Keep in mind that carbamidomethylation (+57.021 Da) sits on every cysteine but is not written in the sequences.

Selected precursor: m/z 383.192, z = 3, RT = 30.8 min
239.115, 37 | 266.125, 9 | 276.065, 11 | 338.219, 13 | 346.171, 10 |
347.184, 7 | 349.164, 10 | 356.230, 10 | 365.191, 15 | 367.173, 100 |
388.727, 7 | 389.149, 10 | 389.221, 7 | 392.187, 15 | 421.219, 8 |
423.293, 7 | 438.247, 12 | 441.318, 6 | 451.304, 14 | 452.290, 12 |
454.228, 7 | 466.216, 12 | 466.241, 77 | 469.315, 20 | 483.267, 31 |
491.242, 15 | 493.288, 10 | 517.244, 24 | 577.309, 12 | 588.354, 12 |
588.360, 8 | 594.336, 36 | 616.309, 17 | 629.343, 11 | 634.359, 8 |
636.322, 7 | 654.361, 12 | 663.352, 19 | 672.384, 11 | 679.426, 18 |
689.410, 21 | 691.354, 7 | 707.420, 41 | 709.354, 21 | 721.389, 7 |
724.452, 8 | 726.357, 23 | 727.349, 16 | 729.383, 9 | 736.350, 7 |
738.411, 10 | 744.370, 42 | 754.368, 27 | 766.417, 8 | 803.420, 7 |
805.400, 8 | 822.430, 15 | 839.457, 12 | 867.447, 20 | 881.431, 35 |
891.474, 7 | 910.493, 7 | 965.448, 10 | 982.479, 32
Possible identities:
1. THQVKICDF	50%
2. THQVKLCDF	50%
Mass alone cannot separate the I and L versions.
Peak identities (top candidate):
367.17: b3
466.24: b4
707.42: b6
239.12: b2
594.34: b5
982.48: b8
517.24: internal-KICD
689.41: b6-H2O
867.45: b7
469.32: internal-QVKI
679.43: a6
365.19: internal-HQV
839.46: a7
577.31: b5-NH3
438.25: a4
356.23: internal-QVK
349.16: b3-H2O
965.45: b8-NH3
389.15: internal-ICD
493.29: internal-HQVK

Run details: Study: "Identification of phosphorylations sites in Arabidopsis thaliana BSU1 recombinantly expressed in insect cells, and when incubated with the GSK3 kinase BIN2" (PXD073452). Taxonomy: Arabidopsis thaliana. Enzyme: chymotrypsin.